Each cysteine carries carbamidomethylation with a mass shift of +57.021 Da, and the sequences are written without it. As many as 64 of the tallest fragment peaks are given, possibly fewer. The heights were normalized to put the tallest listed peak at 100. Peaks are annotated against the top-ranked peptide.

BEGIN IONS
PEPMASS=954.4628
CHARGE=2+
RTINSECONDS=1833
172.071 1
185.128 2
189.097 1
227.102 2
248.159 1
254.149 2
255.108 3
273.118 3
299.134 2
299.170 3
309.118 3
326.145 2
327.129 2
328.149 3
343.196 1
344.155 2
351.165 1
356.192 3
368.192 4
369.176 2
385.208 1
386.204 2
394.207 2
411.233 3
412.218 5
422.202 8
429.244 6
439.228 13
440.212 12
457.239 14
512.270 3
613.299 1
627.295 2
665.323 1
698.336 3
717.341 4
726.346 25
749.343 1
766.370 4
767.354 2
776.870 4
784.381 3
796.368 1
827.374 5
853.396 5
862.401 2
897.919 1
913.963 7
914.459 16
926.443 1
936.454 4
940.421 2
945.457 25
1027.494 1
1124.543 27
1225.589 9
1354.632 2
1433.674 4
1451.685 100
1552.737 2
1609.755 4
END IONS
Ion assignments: 248.159 [y2 +TK], 512.270 [y4 +TY], 627.295 [y5 +D], 698.336 [y6 +A], 827.374 [y7 +E], 926.443 [y8 +V], 1027.494 [y9 +T], 1124.543 [y10 +P], 1225.589 [y11 +T], 613.299 [y11^2+], 1354.632 [y12 +E], 1451.685 [y13 +P], 726.346 [y13^2+], 1552.737 [y14 +T], 776.870 [y14^2+], 1609.755 [y15 +G], 862.401 [y16^2+ +N], 897.919 [y17^2+ +A], 185.128 [b2 +LA], 299.170 [b3 +N], 356.192 [b4 +G], 457.239 [b5 +T], 784.381 [b8 +PET], 1433.674 [y13-18], 717.341 [y13-18^2+], 796.368 [y15-18^2+], 853.396 [y16-18^2+], 439.228 [b5-18], 440.212 [b5-17], 665.323 [b7-18], 766.370 [b8-18], 767.354 [b8-17], 429.244 [a5], 945.457 [p-18^2+], 172.071 [internal NG], 227.102 [internal PE], 255.108 [internal NGT-18], 273.118 [internal NGT], 328.149 [internal TPE], 344.155 [internal ANGT]
Best hit: LANGTPETPTVEADTYTK [firm, 99%]
Elemental formula: C82H130N20O32 | Monoisotopic mass: 1906.9160 Da | Precursor mass error: -2.6 ppm | Explained intensity: 81% | Cleavages seen: 15 of 17 | Measured neutral mass: 1906.911 Da | Stretches of unproven order: T15-Y16, T17-K18

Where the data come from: The sample: run type: standard. Method used for fragmentation: HCD. The peptides are synthetic standards.